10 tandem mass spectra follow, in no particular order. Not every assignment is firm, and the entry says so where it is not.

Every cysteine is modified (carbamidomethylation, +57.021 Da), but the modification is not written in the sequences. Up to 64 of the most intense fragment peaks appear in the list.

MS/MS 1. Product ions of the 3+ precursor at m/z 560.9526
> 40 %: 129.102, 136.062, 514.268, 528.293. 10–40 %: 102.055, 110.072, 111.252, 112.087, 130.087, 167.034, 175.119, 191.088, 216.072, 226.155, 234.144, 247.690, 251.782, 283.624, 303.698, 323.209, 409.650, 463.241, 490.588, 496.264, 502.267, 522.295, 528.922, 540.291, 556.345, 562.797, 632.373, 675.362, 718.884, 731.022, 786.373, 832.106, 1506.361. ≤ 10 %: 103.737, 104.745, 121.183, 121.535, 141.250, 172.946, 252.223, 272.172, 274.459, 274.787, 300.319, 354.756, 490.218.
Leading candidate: no confident match

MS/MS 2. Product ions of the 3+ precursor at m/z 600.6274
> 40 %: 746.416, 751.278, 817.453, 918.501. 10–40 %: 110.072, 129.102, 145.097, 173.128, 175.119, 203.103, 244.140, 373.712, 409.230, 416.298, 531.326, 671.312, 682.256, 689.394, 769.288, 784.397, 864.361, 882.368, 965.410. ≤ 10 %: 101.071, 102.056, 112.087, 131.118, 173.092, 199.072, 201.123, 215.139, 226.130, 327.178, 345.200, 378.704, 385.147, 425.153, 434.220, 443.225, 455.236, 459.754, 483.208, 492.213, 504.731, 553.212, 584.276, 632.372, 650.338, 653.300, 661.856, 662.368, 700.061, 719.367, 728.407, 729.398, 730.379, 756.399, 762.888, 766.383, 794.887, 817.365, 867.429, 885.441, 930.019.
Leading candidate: RST(ph)QESLTAGGTDLKR 60%; else RS(ph)TQESLTAGGTDLKR 40%
The site of the modification is ambiguous.
Fragment matches (best match): y1 (175.119) | y3 (416.298) | y4 (531.326) | y5 (632.372) | y6 (689.394) | y6 2+ (345.200) | y7 (746.416) | y7 2+ (373.712) | y8 (817.453) | y8 2+ (409.230) | y9 (918.501) | y9 2+ (459.754) | b2 (244.140) | b3 (425.153) | b4 (553.212) | b5 (682.256) | b6 (769.288) | b6 2+ (385.147) | b7 (882.368) | b8 2+ (492.213) | y7-H2O (728.407) | b2-H2O (226.130) | b3-H3PO4 (327.178) | b4-H3PO4 (455.236) | b5-H3PO4 (584.276) | b6-H3PO4 (671.312) | b6-H2O (751.278) | b7-H3PO4 (784.397) | b7-H2O (864.361) | b8-H3PO4 (885.441) | b8-H2O (965.410) | b8-H3PO4 2+ (443.225) | b8-H2O 2+ (483.208) | internal TA-CO (145.097) | internal TA (173.092) | internal SL-CO (173.128) | internal SL (201.123) | internal LT (215.139) | Q immonium (101.071) | E immonium (102.056) | R-NH3 immonium (112.087) | y7-H2O M+1 (729.398)

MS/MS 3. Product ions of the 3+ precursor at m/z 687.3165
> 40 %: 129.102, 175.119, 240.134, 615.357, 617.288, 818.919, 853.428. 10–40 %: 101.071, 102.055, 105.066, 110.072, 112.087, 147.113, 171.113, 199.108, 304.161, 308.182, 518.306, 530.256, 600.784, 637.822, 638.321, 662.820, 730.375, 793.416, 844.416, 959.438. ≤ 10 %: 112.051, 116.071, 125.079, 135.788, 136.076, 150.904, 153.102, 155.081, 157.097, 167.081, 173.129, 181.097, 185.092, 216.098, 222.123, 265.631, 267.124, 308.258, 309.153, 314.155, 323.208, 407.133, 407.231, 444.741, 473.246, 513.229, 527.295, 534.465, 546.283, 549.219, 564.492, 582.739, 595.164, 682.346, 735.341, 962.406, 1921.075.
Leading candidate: no reliable match

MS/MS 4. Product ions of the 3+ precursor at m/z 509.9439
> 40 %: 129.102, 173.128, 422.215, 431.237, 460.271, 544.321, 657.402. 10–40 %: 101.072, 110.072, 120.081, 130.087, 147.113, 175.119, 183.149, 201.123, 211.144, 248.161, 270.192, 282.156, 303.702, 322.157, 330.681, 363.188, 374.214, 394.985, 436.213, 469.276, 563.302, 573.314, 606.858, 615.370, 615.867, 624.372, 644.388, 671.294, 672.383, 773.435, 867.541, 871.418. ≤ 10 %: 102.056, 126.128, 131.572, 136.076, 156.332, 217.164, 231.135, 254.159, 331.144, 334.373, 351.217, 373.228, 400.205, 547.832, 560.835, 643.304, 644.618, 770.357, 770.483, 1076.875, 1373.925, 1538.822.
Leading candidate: TVHRS(ph)PLLLGAQR 95%
Mass error: +1.1 ppm | Matched intensity: 48% | Order taken from the database: T1-V2, H3-S5, A11-Q12
Fragment matches: y1 (175.119) | y3 (374.214) | y4 (431.237) | y5 (544.321) | y6 (657.402) | y7 (770.483) | y8 (867.541) | b2 (201.123) | b5 2+ (331.144) | b7 (871.418) | b7 2+ (436.213) | y11-H3PO4 2+ (615.370) | b5-H3PO4 (563.302) | b5-H3PO4 2+ (282.156) | b6-H3PO4 2+ (330.681) | b7-H3PO4 (773.435) | a2 (173.128) | internal PL-CO (183.149) | internal PL (211.144) | Q immonium (101.072) | H immonium (110.072)

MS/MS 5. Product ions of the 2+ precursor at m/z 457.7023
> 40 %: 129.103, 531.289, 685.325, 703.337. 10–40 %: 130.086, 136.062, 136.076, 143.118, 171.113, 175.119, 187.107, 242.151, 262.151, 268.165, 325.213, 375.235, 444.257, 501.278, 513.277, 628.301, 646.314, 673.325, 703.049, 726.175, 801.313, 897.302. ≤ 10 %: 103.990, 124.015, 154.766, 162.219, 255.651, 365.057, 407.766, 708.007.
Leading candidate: LGDSS(ph)LSR 90%; else LGDS(ph)SLSR 5%
The site of the modification is ambiguous.
Mass error: -0.6 ppm | Matched intensity: 47% | Order taken from the database: D3-S5
Fragment matches (best match): y1 (175.119) | y2 (262.151) | y3 (375.235) | y7 (801.313) | b2 (171.113) | y4-H3PO4 (444.257) | y5-H3PO4 (531.289) | y6-H3PO4 (646.314) | y7-H3PO4 (703.337) | a2 (143.118)

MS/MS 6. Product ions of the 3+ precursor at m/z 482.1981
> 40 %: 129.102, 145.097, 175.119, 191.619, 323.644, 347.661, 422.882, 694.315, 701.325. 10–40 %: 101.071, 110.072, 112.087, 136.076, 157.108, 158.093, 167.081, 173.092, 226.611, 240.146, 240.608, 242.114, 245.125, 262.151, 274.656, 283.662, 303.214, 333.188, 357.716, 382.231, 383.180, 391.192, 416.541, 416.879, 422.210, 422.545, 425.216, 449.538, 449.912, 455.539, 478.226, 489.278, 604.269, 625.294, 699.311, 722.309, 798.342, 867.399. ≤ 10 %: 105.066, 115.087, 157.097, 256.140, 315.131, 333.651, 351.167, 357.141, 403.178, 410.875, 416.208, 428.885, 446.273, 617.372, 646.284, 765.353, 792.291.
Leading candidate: no peptide assigned

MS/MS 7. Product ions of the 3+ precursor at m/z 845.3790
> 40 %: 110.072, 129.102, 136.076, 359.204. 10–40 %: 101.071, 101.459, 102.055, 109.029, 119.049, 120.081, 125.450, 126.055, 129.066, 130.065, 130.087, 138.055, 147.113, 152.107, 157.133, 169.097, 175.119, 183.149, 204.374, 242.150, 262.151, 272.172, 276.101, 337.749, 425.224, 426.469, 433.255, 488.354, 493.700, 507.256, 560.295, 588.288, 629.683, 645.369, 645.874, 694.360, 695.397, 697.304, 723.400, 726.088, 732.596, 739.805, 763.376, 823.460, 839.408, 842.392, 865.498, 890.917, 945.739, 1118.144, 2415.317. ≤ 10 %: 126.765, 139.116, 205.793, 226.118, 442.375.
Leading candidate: no reliable match

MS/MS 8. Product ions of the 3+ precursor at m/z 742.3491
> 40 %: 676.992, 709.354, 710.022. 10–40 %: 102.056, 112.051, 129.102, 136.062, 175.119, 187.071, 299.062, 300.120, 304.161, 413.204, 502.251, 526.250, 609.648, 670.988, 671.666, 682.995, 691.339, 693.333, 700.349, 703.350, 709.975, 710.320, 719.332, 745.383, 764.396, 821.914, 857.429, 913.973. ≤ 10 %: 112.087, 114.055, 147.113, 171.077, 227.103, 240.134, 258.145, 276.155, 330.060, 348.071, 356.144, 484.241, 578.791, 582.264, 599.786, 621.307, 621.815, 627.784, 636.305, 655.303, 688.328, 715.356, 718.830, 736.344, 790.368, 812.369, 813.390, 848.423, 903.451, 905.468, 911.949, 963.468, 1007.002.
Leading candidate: no reliable match

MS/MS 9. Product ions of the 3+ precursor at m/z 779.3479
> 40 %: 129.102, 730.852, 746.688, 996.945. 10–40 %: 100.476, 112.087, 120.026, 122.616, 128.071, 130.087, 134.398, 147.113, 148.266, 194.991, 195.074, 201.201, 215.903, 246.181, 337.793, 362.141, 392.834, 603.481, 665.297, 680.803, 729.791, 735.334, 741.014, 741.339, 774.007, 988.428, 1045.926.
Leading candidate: not identified

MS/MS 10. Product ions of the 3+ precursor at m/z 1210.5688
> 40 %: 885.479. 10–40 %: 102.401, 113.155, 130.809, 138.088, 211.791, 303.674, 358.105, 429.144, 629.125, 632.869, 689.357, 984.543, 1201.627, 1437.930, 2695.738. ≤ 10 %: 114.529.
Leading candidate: unassigned

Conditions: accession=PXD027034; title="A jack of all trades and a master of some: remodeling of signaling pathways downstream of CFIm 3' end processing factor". This sample is of Homo sapiens origin. Instrument = Q Exactive HF.